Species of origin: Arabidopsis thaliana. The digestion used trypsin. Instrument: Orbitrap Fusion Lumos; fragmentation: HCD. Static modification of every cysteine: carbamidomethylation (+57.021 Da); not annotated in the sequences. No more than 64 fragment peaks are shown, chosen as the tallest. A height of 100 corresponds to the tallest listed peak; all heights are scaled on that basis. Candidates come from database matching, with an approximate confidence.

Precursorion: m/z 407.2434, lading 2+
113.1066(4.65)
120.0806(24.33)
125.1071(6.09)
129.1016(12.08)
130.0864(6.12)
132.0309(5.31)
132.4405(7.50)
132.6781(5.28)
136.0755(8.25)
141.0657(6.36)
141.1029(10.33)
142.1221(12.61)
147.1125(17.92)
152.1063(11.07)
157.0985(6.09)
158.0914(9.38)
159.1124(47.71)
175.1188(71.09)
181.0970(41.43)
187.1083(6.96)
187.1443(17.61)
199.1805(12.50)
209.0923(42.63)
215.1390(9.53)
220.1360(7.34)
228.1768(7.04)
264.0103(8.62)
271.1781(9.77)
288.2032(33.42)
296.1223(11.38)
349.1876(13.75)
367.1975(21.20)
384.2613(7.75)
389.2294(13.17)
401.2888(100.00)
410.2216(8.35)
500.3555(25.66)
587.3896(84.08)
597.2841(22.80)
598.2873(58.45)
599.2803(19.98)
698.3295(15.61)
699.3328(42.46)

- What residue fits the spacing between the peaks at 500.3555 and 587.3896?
  Measured gap 87.0341 versus residue mass 87.0320: a match to serine (S).

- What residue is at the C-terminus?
  Arginine [R].

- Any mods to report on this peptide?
  No, nothing to report.

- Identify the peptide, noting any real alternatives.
  EPSVLLR
Chance of being right: 99%

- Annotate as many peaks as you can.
  175.1188 y1 +R, 288.2032 y2 +L, 401.2888 y3 +L, 500.3555 y4 +V, 587.3896 y5 +S, 158.0914 y1-NH3, 271.1781 y2-NH3, 384.2613 y3-NH3, 209.0923 b2-H2O, 296.1223 b3-H2O, 159.1124 int SV-CO, 187.1083 int SV

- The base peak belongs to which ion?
  Assignment for m/z 401.2888: y3, i.e. the last 3 residues (LLR), charge 1+.

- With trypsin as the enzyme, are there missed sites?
  No missed sites.

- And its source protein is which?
  V-type proton ATPase subunit E1 (VHA-E1, Q39258), residues 127 to 133; the same sequence is also encoded elsewhere (other genes: 8).

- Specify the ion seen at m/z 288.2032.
  Identity of m/z 288.2032: y2 - the last 2 residues (LR), charge 1+.